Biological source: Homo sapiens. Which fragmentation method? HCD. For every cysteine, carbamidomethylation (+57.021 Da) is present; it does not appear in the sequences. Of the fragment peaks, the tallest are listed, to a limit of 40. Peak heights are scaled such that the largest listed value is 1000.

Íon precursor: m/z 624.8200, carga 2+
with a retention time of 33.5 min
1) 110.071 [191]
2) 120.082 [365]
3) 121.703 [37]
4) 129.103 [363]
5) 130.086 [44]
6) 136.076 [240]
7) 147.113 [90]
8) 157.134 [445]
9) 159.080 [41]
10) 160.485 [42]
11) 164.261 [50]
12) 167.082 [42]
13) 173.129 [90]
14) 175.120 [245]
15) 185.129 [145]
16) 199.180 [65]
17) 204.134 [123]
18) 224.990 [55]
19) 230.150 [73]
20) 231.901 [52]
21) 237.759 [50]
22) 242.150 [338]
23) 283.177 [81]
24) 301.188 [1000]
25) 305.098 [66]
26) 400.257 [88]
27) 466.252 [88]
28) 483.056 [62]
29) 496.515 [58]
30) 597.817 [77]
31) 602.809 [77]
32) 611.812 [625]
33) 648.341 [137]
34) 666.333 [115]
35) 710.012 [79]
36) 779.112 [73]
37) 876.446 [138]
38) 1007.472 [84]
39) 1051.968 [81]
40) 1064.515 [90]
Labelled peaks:
* 129.103 = y1-H2O+
* 130.086 = y1-NH3+
* 147.113 = y1+
* 157.134 = a2+
* 185.129 = b2+
* 204.134 = y2+
* 242.150 = b3+
* 283.177 = y3-H2O+
* 301.188 = y3+
* 400.257 = y4+
* 648.341 = y6+
* 876.446 = y8+
* 1064.515 = y10+
Top candidate: ALGMEVTM[Oxidation]VPGK, 99%
PTMs: oxidation on M8
Molecular formula: C53H93N13O17S2
Monoisotopic mass: 1247.6254 Da
Error: +0.1 ppm
Backbone bonds with an ion: 8 of 11
Protein's organism: Homo sapiens
Neutral mass: 1247.625 Da